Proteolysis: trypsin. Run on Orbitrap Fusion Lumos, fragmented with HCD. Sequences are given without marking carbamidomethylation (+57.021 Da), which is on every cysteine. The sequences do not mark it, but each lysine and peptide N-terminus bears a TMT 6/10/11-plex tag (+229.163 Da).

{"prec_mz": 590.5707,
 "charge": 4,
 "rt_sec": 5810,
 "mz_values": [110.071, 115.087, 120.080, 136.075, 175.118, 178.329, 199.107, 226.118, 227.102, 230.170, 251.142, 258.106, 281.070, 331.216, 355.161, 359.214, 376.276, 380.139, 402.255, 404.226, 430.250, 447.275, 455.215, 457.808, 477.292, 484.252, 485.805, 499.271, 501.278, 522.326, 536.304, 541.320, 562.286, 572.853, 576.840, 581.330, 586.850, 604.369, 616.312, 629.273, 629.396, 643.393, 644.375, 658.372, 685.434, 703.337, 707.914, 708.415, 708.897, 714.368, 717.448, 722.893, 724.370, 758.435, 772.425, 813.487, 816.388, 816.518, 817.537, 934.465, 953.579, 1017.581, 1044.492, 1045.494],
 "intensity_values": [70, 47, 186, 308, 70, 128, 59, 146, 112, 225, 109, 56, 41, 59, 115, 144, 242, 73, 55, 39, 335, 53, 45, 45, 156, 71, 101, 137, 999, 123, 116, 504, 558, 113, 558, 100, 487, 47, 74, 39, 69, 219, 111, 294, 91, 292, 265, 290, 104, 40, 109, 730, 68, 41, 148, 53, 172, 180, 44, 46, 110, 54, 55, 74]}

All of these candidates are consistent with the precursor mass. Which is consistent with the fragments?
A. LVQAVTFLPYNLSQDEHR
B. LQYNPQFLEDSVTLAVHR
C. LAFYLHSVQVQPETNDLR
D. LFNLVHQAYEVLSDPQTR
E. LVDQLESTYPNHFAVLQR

D = LFNLVHQAYEVLSDPQTR. Count of matched b and y ions: 1 for A, 2 for B, 2 for C, 16 for D and 1 for E.

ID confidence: 99%
Ions assigned: imm. H 110.071; imm. F 120.080; imm. Y 136.075; y_1 175.118; internal PQ 226.118; intact tag 230.170; y_4++ 251.142; y_3 404.226; b_6++ 477.292; y_4-NH3 484.252; y_4 501.278; b_7++ 541.320; b_8++ 576.840; b_3 604.369; y_5 616.312; b_9++ 658.372; y_6 703.337; b_4 717.448; b_10++ 722.893; b_11++ 772.425; b_5 816.518; b_6 953.579